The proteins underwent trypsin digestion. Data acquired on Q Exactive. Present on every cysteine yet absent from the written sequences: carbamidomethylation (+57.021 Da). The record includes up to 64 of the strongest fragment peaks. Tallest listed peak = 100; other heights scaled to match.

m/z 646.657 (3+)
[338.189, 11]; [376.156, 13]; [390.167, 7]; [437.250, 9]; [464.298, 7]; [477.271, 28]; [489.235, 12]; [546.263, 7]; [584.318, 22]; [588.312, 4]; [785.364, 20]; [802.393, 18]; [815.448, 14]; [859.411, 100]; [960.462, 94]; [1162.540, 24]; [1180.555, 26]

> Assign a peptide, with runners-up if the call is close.
1) VM(ox)ELVGLGYTGW(diox)FVYR | 90%

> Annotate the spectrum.
- 338.189: y2
- 376.156: b3
- 437.250: y3
- 489.235: b4
- 584.318: y4
- 588.312: b5
- 785.364: y5-NH3
- 802.393: y5
- 815.448: b8
- 859.411: y6
- 960.462: y7
- 1162.540: y9-H2O
- 1180.555: y9